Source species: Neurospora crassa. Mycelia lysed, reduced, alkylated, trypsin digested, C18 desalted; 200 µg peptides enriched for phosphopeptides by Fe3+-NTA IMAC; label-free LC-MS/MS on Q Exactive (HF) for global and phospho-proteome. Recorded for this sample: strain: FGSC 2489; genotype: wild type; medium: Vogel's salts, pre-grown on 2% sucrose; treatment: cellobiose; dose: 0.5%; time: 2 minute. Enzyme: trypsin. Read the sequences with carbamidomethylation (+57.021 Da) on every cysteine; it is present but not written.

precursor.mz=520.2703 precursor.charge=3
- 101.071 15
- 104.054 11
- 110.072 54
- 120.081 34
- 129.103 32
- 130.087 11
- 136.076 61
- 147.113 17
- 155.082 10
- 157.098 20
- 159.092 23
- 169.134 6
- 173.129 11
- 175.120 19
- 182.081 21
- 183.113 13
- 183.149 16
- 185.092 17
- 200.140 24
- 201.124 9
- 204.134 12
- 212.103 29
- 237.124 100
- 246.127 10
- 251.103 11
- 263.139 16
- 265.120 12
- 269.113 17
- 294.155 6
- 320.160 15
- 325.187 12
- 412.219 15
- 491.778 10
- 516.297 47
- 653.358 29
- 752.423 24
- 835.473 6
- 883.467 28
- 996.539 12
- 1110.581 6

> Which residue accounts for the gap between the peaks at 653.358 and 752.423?
With a residue mass of 99.068, valine (V) matches the gap of 99.065.

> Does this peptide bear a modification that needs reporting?
No modification to report.

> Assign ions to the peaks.
y1 +R = 175.12, y4 +PLM = 516.30, y5 +H = 653.36, y6 +V = 752.42, y7 +M = 883.47, y8 +L = 996.54, y9 +N = 1110.58, b2 +TY = 265.12, a2 = 237.12, int(SP-28) = 157.10, int(SP) = 185.09, int(PN) = 212.10, int(YS) = 251.10, int(PNL) = 325.19, int(SPNL) = 412.22, M immonium = 104.05, H immonium = 110.07, Y immonium = 136.08

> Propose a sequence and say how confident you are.
TYSPNLMVHPLMR
Probability: 90%

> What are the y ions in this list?
y1, y4, y5, y6, y7, y8 and y9.

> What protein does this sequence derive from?
ATP-dependent (S)-NAD(P)H-hydrate dehydratase (NCU02513, Q7SHU9), residues 83 to 95.

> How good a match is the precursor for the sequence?
Against the calculated m/z of 520.2671, the error is +6.1 ppm.

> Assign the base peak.
For m/z 237.124, the assignment is a2: the first 2 residues (TY), charge 1+, minus CO.